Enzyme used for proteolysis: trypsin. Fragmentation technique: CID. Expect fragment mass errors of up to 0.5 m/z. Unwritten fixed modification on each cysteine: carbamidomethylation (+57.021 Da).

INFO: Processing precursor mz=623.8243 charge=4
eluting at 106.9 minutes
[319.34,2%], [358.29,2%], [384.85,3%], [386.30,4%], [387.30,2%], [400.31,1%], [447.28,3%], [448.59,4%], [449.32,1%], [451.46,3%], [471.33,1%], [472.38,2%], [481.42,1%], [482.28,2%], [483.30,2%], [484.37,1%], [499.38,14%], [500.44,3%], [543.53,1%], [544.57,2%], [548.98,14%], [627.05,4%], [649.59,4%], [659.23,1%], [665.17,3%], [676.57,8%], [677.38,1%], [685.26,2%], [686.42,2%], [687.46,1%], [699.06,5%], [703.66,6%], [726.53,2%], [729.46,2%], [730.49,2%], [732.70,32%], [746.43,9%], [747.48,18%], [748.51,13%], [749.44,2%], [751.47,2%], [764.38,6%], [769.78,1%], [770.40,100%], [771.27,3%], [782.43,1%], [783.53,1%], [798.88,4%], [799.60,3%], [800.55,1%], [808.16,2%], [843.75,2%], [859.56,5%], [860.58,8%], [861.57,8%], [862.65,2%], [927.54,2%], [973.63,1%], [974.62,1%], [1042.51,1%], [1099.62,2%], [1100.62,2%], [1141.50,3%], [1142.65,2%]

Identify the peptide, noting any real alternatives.
ALLSDEHFEVVGVVTQPDRPAGR, 90%

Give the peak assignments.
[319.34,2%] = ?, [358.29,2%] = ?, [384.85,3%] = y7++, [386.30,4%] = ?, [387.30,2%] = ?, [400.31,1%] = ?, [447.28,3%] = ?, [448.59,4%] = ?, [449.32,1%] = ?, [451.46,3%] = ?, [471.33,1%] = ?, [472.38,2%] = ?, [481.42,1%] = ?, [482.28,2%] = b5-H2O+, [483.30,2%] = ?, [484.37,1%] = ?, [499.38,14%] = y9++, [500.44,3%] = ?, [543.53,1%] = ?, [544.57,2%] = ?, [548.98,14%] = y10++, [627.05,4%] = y12++, [649.59,4%] = b12++, [659.23,1%] = ?, [665.17,3%] = ?, [676.57,8%] = y13++, [677.38,1%] = ?, [685.26,2%] = ?, [686.42,2%] = ?, [687.46,1%] = ?, [699.06,5%] = b13++, [703.66,6%] = ?, [726.53,2%] = ?, [729.46,2%] = ?, [730.49,2%] = ?, [732.70,32%] = y20+++, [746.43,9%] = ?, [747.48,18%] = ?, [748.51,13%] = ?, [749.44,2%] = ?, [751.47,2%] = ?, [764.38,6%] = ?, [769.78,1%] = ?, [770.40,100%] = y21+++, [771.27,3%] = ?, [782.43,1%] = ?, [783.53,1%] = ?, [798.88,4%] = b15++, [799.60,3%] = ?, [800.55,1%] = ?, [808.16,2%] = ?, [843.75,2%] = ?, [859.56,5%] = ?, [860.58,8%] = ?, [861.57,8%] = ?, [862.65,2%] = ?, [927.54,2%] = ?, [973.63,1%] = ?, [974.62,1%] = ?, [1042.51,1%] = ?, [1099.62,2%] = ?, [1100.62,2%] = ?, [1141.50,3%] = b10+, [1142.65,2%] = b10+ M+1

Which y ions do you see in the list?
y7, y9, y10, y12, y13, y20 and y21.

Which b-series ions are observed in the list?
b10, b12, b13 and b15.

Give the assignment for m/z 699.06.
The peak at m/z 699.06 comes from b13++, that is, the first 13 residues (ALLSDEHFEVVGV), charge 2+.